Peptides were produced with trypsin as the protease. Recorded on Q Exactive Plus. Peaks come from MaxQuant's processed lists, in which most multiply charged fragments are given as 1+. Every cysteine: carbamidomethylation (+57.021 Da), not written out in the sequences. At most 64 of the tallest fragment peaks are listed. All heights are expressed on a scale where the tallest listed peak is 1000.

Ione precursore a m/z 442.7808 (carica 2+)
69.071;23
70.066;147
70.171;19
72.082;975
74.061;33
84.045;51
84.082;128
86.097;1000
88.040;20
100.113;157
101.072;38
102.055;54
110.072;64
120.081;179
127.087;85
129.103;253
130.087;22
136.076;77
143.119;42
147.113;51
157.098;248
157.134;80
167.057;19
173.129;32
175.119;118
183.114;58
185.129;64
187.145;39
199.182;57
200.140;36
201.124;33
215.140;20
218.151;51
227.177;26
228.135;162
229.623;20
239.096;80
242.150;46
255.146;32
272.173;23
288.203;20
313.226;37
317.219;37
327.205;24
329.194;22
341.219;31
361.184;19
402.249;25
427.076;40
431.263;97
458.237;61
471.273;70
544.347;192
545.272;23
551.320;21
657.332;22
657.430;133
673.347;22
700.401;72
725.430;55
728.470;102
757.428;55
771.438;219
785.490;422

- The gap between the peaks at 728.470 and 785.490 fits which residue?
  Observed 57.020, residue mass 57.021, matched to glycine (G).

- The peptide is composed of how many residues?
  It has 9 residues.

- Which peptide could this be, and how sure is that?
  VGALINVAK
Confidence: 0.99

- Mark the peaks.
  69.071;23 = ?
70.066;147 = ?
70.171;19 = ?
72.082;975 = imm V
74.061;33 = ?
84.045;51 = ?
84.082;128 = imm K-NH3
86.097;1000 = imm L/I
88.040;20 = ?
100.113;157 = ?
101.072;38 = ?
102.055;54 = ?
110.072;64 = ?
120.081;179 = ?
127.087;85 = ?
129.103;253 = a2
130.087;22 = y1-NH3
136.076;77 = ?
143.119;42 = ?
147.113;51 = y1
157.098;248 = b2
157.134;80 = internal AL-CO
167.057;19 = ?
173.129;32 = ?
175.119;118 = ?
183.114;58 = ?
185.129;64 = internal AL
187.145;39 = ?
199.182;57 = internal LI-CO
200.140;36 = a3
201.124;33 = y2-NH3
215.140;20 = ?
218.151;51 = y2
227.177;26 = internal LI
228.135;162 = b3
229.623;20 = ?
239.096;80 = ?
242.150;46 = internal GAL
255.146;32 = ?
272.173;23 = ?
288.203;20 = ?
313.226;37 = a4
317.219;37 = y3
327.205;24 = internal INV
329.194;22 = ?
341.219;31 = b4
361.184;19 = ?
402.249;25 = ?
427.076;40 = ?
431.263;97 = y4
458.237;61 = ?
471.273;70 = ?
544.347;192 = y5
545.272;23 = ?
551.320;21 = b6-NH3
657.332;22 = ?
657.430;133 = y6
673.347;22 = ?
700.401;72 = ?
725.430;55 = ?
728.470;102 = y7
757.428;55 = ?
771.438;219 = ?
785.490;422 = y8